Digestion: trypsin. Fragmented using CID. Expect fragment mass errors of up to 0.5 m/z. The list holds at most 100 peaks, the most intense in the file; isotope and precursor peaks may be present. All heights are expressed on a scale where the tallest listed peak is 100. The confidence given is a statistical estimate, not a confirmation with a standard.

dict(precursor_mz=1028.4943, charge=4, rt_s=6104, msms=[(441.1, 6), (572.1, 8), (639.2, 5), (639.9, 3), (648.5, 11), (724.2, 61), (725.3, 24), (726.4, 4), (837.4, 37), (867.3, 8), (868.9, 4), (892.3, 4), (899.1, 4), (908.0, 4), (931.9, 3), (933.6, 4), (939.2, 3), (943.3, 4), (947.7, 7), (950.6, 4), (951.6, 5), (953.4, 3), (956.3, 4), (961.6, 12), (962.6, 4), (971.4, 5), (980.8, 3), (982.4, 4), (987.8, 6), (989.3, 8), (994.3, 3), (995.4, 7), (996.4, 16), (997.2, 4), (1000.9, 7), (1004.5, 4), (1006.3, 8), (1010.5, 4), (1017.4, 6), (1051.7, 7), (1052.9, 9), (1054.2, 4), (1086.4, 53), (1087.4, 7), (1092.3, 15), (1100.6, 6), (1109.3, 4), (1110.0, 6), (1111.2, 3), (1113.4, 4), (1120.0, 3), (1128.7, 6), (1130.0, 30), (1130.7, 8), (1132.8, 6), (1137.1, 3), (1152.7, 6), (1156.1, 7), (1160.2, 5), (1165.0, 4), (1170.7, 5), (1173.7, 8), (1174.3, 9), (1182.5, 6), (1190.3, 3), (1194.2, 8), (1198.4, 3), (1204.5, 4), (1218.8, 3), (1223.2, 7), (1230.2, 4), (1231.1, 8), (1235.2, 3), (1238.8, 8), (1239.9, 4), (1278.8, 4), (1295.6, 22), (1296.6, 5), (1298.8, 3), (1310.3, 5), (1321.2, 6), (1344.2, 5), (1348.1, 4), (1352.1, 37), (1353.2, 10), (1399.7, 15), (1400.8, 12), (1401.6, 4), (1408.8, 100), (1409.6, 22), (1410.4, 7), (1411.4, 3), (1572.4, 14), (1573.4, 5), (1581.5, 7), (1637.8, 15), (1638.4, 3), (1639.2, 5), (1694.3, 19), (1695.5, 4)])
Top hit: KQGEEEEEEEEEEEEEILEENLLPFTIIPNPLAGR
Confidence: strong
Matched intensity: 43%
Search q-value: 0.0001
Residues the ladder does not order: K1-E5, L18-E19, E20-L22, P24-T26, P29-R35
Peak labels: 724.2 = y7, 837.4 = y8, 950.6 = y9, 648.5 = y12^2, 1408.8 = y13, 572.1 = b5, 996.4 = b16^2, 1052.9 = b17^2, 1174.3 = b19^2, 1352.1 = b22^2, 1637.8 = b27^2, 1694.3 = b28^2, 1399.7 = b23-18^2, 1295.6 = y12 or b21^2, 725.3 = y7+i, 1409.6 = y13+i